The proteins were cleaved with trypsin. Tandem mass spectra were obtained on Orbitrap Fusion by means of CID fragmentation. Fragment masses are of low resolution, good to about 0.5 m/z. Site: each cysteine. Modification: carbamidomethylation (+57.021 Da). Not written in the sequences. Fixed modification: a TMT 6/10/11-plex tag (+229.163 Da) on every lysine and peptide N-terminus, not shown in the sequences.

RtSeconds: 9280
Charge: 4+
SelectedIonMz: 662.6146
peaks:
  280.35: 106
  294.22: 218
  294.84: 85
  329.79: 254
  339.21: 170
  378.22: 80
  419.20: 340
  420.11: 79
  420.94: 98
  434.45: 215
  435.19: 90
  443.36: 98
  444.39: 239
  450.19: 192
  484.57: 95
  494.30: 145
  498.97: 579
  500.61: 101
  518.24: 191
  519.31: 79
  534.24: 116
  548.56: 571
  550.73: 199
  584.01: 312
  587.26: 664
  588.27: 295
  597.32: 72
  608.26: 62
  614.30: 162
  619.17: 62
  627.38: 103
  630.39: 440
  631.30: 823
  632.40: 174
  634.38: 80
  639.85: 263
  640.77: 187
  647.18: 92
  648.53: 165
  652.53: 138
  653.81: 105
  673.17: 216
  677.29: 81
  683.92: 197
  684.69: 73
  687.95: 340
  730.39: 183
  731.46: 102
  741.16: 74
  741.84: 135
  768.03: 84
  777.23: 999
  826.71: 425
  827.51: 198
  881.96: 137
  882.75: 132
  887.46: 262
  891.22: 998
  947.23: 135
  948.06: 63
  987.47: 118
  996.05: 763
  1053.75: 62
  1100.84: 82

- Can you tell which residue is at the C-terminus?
  R (arginine).

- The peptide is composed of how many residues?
  Peptide length = 21 residues.

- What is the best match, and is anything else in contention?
  * GYHAPLQVWAELADHVLVPFR (prob. 99%)

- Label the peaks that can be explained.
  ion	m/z
b3²⁺	294.22
b4²⁺	329.79
b5²⁺	378.22
y3	419.20
y3 M+1	420.11
b2	450.19
b7²⁺	498.97
y4	518.24
y4 M+1	519.31
b8²⁺	548.56
y10²⁺	584.01
b3	587.26
b3 M+1	588.27
y5-NH3	614.30
y5	631.30
y5 M+1	632.40
y11²⁺	648.53
b10²⁺	677.29
y12²⁺	683.92
y18³⁺	687.95
y6	730.39
y6 M+1	731.46
b11²⁺	741.84
y13-H2O²⁺	768.03
y13²⁺	777.23
y14²⁺	826.71
b14²⁺	891.22
y16²⁺	947.23

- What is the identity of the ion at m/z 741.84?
  Peak at m/z 741.84, assigned b11²⁺: the first 11 residues (GYHAPLQVWAE), charge 2+.

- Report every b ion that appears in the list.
  b2, b3, b4, b5, b7, b8, b10, b11 and b14.